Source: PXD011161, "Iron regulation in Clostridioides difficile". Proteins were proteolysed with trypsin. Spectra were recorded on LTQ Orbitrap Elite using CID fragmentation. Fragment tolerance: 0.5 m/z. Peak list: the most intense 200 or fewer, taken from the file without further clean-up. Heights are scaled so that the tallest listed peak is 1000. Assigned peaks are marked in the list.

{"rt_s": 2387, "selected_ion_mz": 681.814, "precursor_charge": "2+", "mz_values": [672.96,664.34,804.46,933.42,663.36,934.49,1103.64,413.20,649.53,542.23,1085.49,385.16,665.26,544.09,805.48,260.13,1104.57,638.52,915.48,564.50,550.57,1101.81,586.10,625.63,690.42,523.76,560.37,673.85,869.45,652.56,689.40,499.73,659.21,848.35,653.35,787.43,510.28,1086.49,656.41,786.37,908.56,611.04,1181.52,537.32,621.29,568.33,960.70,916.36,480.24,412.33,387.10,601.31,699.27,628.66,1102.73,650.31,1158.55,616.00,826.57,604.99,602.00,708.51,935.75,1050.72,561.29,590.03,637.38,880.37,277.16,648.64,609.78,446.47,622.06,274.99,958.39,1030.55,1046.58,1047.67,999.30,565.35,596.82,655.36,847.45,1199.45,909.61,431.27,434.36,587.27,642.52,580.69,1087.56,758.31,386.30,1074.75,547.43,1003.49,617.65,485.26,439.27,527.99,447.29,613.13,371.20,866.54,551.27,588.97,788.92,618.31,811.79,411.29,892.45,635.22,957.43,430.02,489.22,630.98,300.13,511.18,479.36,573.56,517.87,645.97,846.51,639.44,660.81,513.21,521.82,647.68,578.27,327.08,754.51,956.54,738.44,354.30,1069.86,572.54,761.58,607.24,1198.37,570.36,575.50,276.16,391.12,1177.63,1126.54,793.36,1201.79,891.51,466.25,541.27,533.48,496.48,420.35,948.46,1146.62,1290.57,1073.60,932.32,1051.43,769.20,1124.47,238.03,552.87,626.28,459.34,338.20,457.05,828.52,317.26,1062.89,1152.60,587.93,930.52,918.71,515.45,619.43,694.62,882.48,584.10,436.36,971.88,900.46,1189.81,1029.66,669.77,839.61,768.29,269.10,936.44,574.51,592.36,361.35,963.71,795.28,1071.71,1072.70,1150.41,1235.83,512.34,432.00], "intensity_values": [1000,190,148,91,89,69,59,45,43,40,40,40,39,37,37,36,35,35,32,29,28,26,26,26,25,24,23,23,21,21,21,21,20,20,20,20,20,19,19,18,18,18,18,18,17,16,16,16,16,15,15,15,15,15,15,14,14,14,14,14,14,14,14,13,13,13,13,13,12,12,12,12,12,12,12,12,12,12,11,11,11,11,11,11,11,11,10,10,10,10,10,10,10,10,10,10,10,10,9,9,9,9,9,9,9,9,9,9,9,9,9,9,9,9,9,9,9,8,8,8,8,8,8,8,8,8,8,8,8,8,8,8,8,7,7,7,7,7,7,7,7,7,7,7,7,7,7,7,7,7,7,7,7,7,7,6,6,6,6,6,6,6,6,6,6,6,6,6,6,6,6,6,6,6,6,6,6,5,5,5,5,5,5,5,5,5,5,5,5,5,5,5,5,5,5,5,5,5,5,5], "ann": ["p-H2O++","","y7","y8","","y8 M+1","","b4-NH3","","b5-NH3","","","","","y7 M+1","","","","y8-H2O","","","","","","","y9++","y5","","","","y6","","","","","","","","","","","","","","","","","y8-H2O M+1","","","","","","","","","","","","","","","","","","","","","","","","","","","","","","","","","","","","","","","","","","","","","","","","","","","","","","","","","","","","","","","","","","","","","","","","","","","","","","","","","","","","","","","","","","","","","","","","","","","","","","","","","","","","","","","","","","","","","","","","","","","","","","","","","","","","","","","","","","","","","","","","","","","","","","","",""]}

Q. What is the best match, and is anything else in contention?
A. QMGLEDENGEIK - very strong